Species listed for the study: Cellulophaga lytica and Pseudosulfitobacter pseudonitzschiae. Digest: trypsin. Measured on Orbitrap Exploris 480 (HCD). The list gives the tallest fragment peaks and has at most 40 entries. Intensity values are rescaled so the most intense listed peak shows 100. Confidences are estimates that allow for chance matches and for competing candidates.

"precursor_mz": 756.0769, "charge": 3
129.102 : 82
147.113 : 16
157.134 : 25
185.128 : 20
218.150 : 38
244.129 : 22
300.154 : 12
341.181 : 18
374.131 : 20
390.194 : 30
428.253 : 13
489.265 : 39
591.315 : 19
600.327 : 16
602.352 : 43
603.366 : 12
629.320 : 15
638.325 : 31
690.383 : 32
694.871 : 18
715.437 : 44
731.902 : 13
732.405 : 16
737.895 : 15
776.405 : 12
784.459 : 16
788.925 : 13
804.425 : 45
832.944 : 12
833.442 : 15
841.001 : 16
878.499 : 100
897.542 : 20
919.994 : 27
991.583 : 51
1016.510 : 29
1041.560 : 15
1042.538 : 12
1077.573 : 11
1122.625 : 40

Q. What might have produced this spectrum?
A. LADKYVNPDKMIYLIVGDAK (confidence 0.99)

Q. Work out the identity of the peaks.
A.
ion	m/z
y1	147.11
y2	218.15
y4	390.19
y5	489.27
y6	602.35
y7	715.44
y8	878.50
y9	991.58
y10	1122.63
y13^2+	731.90
y14^2+	788.93
y16^2+	919.99
y18^2+	1041.56
b2	185.13
b3	300.15
b4	428.25
b5	591.32
b6	690.38
b7	804.43
b9	1016.51
b11^2+	638.33
b12^2+	694.87
b13^2+	776.41
b14^2+	832.94
y1-H2O	129.10
b11-H2O^2+	629.32
a2	157.13
internal DK	244.13
internal PDK	341.18
y13^2+ isotope	732.41
b14^2+ isotope	833.44

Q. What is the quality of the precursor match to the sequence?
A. Expected m/z 756.0766; deviation +0.4 ppm.

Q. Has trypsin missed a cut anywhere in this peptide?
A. 2 missed: after K4 and K10.